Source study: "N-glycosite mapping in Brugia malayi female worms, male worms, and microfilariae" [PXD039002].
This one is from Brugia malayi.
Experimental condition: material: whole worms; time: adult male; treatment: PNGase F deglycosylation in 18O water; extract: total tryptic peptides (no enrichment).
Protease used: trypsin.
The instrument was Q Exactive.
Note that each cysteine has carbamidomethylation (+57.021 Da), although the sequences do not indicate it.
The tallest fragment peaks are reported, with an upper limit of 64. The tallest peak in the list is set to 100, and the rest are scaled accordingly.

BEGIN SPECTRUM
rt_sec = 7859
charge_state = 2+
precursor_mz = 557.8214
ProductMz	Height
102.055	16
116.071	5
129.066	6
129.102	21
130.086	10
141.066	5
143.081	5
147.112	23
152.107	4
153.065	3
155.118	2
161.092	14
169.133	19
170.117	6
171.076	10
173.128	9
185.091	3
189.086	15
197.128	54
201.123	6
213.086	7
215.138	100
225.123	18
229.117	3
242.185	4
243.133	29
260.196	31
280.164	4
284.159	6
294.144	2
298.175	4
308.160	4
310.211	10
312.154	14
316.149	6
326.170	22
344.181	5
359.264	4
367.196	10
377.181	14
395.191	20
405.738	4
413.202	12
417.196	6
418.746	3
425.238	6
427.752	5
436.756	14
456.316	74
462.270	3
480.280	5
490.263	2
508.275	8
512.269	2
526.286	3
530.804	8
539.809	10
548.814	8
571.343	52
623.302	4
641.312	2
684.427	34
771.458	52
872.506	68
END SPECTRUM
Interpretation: ELTSIDPVLK
Est. probability: 99%
Other contenders: none
Mods: none
Molecular formula: C50H87N11O17
Monoisotopic mass: 1113.6281 Da
Precursor mass error: +0.1 ppm
Intensity explained: 84%
Cleavages seen: 8 of 9
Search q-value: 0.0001
Protein match: BMA-TTR-51 (bma-ttr-51, A0A0K0JFV0)
Fragment ions:
- 102.06: a1
- 129.10: y1-H2O
- 130.09: y1-NH3
- 147.11: y1
- 161.09: internal-TS-CO
- 169.13: internal-PV-CO
- 171.08: internal-TS-H2O
- 173.13: internal-SI-CO
- 185.09: internal-DP-CO
- 189.09: internal-TS
- 197.13: internal-PV
- 201.12: internal-SI
- 213.09: internal-DP
- 215.14: a2
- 225.12: b2-H2O
- 229.12: internal-ID
- 242.19: y2-H2O
- 243.13: b2
- 260.20: y2
- 310.21: internal-PVL
- 312.15: internal-DPV
- 316.15: internal-SID
- 326.17: b3-H2O
- 344.18: b3
- 359.26: y3
- 413.20: b4-H2O
- 417.20: internal-TSID
- 425.24: internal-IDPV
- 427.75: y8-H2O++
- 436.76: y8++
- 456.32: y4
- 526.29: b5-H2O
- 548.81: precursor-H2O++
- 571.34: y5
- 641.31: b6-H2O
- 684.43: y6
- 771.46: y7
- 872.51: y8